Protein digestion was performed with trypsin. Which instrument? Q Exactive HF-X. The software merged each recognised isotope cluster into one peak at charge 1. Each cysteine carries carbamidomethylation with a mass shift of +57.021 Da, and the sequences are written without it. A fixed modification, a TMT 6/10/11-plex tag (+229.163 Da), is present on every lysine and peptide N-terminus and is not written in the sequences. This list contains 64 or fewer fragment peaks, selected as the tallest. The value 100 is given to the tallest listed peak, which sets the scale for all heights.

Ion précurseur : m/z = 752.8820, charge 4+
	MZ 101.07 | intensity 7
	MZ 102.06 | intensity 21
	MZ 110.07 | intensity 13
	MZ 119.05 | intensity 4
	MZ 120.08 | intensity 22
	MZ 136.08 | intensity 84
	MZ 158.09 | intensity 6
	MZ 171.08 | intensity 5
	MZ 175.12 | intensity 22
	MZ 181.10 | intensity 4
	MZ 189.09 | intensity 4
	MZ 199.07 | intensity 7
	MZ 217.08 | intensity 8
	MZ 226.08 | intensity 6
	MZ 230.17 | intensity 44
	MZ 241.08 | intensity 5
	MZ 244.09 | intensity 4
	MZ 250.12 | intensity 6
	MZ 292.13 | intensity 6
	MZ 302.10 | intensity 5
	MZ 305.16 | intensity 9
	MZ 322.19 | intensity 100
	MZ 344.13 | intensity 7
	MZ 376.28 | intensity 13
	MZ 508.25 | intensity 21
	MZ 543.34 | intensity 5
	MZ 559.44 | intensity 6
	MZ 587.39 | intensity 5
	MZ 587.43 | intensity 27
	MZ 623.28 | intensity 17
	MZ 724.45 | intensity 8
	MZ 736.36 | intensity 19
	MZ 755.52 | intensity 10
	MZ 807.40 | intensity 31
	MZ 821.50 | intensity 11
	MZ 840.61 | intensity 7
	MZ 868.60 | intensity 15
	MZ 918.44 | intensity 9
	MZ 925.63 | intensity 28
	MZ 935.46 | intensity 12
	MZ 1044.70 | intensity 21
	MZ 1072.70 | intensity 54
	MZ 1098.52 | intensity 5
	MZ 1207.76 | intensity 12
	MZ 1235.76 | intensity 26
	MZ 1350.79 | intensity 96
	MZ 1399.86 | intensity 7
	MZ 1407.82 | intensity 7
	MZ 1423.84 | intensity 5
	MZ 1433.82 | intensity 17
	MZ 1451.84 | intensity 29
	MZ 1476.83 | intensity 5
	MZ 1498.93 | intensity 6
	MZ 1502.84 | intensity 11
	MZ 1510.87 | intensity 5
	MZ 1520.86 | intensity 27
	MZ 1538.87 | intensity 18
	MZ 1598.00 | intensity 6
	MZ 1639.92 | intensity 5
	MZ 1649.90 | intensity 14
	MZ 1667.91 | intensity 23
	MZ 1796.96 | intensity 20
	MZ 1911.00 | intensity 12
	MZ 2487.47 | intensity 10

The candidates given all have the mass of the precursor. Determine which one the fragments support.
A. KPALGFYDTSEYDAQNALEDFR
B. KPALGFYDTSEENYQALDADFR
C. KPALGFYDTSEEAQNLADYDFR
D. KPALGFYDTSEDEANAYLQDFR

Option B, KPALGFYDTSEENYQALDADFR. Count of matched b and y ions: 12 for A, 20 for B, 13 for C and 12 for D.

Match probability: 99%
Peak identities: 175.12 = y1, 322.19 = y2, 508.25 = y4, 623.28 = y5, 736.36 = y6, 807.40 = y7, 935.46 = y8, 1098.52 = y9, 587.43 = b1, 755.52 = b3, 868.60 = b4, 925.63 = b5, 1072.70 = b6, 1235.76 = b7, 1350.79 = b8, 1451.84 = b9, 1538.87 = b10, 1667.91 = b11, 1796.96 = b12, 1911.00 = b13, 158.09 = y1-NH3, 305.16 = y2-NH3, 918.44 = y8-NH3, 1433.82 = b9-H2O, 1520.86 = b10-H2O, 1649.90 = b11-H2O, 559.44 = a1, 840.61 = a4, 1044.70 = a6, 1207.76 = a7, 1423.84 = a9, 1510.87 = a10, 1639.92 = a11, 171.08 = TS-H2O internal, 189.09 = TS internal, 199.07 = DT-H2O internal, 217.08 = DT internal, 226.08 = EN-H2O internal, 244.09 = EN internal, 292.13 = YQ internal, 302.10 = DAD internal, 101.07 = Q immonium, 102.06 = E immonium, 120.08 = F immonium, 136.08 = Y immonium, 230.17 = tag ion